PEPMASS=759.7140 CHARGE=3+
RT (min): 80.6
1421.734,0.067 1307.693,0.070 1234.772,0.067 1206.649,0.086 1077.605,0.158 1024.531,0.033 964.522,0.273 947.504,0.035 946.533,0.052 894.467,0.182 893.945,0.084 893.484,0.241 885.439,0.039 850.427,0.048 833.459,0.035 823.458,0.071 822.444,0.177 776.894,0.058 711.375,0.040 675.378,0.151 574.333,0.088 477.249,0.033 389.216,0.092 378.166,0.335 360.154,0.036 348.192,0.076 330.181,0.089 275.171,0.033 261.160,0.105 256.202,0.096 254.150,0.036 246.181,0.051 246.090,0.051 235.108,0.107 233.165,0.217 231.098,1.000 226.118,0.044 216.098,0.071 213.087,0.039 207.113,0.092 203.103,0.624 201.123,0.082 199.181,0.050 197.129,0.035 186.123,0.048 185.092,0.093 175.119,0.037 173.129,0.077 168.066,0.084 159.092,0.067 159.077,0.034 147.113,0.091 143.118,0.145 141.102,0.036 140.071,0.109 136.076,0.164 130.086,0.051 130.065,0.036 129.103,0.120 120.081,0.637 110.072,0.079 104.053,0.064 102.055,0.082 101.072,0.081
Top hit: TEFLSFMNTELAAFTK[Carbamidomethyl]NQK (90%)
Chemical formula: C102H157N25O32S
Share of listed intensity explained: 76%
Backbone bonds with an ion: 17 of 18
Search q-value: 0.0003
Neutral mass: 2276.120 Da
Order not fixed by the main ion series: T1-E2
Fragment annotation: b2 = 231.098; imm. F = 120.081; a2 = 203.103; b3 = 378.166; y8 = 964.522; y7 = 893.484; int. FL-CO = 233.165; y6 = 822.444; y9 = 1077.605; y5 = 675.378; y1-H2O = 129.103; int. SF = 235.108; int. FL = 261.160; y3 = 389.216; int. SF-CO = 207.113; y1 = 147.113; int. FLS-H2O = 330.181; y4 = 574.333; y10 = 1206.649; y15²⁺ = 893.945; int. LS = 201.123; imm. E = 102.055; imm. Q = 101.072; int. LS-CO = 173.129; int. FLS = 348.192; int. NT = 216.098; y11 = 1307.693; y12 = 1421.734; imm. M = 104.053; y13²⁺ = 776.894; int. MN = 246.090; y1-NH3 = 130.086; y14²⁺ = 850.427; y12²⁺ = 711.375; b2-H2O = 213.087; b3-H2O = 360.154; y2 = 275.171

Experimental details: Species in the dataset: Homo sapiens and Mus musculus. The study profiles the proteome of exosomes and exomeres from cancer cell lines, tissue explants, plasma and other bodily fluids to find pan-exosome markers and cancer-specific exosomal protein biomarkers. Exosomes from conditioned media were isolated by sequential centrifugation and 100,000 xg ultracentrifugation; proteins were reduced, alkylated, and digested with LysC/trypsin, desalted on C18, and analysed by nano-LC-MS/MS on Q Exactive instruments. Conditions of this sample: strain: 4T1 (breast cancer cell line); material: exosomes from cell culture supernatant; extract: sequential ultracentrifugation, tryptic digest. Protein cleavage by trypsin. Fragmentation was done with HCD.